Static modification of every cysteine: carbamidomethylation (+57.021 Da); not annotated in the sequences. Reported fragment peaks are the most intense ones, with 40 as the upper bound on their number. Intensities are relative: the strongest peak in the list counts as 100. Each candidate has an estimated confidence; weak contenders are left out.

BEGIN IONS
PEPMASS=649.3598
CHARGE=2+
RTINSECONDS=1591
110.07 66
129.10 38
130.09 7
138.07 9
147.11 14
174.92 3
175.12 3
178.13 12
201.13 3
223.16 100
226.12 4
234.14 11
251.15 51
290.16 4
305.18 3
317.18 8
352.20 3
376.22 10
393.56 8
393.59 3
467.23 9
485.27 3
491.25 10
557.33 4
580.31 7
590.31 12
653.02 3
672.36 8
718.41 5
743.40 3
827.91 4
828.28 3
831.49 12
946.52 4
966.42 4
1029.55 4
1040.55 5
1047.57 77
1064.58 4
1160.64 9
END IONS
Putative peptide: HITDIKVDAASK - secure
Modifications: none; Chemical formula: C56H96N16O19; Calculated monoisotopic mass: 1296.7038 Da; Explained intensity: 83%
Identified fragments: [(223.16, "a(2)"), (1047.57, "y(10)"), (110.07, "immonium H"), (251.15, "b(2)"), (129.10, "y(1)-H2O"), (147.11, "y(1)"), (590.31, "y(6)"), (831.49, "y(8)"), (234.14, "y(2)"), (491.25, "y(5)"), (376.22, "y(4)"), (467.23, "b(4)"), (1160.64, "y(11)"), (580.31, "b(5)"), (130.09, "y(1)-NH3"), (718.41, "y(7)"), (1064.58, "b(10)"), (946.52, "y(9)"), (1029.55, "y(10)-H2O"), (352.20, "b(3)"), (305.18, "y(3)")]

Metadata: The sample was prepared from Schistosoma mansoni. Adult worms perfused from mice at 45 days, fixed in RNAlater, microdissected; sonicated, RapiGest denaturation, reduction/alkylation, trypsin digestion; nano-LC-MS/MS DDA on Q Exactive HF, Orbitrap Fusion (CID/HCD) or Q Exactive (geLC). Proteins were proteolysed with trypsin.